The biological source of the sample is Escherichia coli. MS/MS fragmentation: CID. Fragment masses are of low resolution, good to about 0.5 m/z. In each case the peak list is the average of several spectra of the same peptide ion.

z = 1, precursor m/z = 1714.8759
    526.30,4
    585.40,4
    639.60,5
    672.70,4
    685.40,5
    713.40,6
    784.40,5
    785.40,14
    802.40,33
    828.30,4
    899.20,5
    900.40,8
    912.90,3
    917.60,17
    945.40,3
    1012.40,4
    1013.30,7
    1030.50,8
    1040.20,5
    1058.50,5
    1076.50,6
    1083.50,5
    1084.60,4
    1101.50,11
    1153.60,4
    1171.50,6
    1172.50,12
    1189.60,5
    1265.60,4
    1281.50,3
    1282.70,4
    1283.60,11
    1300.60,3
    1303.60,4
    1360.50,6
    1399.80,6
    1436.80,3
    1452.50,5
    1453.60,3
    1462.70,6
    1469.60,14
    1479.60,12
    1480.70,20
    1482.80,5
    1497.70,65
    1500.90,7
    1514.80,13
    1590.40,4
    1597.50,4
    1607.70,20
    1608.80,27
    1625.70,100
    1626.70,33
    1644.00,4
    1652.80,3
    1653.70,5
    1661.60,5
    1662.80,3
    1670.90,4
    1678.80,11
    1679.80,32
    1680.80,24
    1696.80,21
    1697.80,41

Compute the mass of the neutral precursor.
Using (m/z − 1.00728) × 1, the mass is 1713.869 Da.

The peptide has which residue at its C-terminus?
Alanine, symbol A.

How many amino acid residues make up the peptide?
Residues: 16.

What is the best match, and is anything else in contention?
ITTVQAAIDYINGHQA - near certain

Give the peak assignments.
y_7-NH3	785.40
y_7	802.40
y_8-NH3	900.40
y_8	917.60
b_10-H2O	1058.50
y_10	1101.50
y_11	1172.50
y_12-NH3	1283.60
a_14	1469.60
b_14-H2O	1479.60
b_14	1497.70
b_15-H2O	1607.70
b_15	1625.70
b_15+i	1626.70
precursor-H2O	1696.80
precursor-NH3	1697.80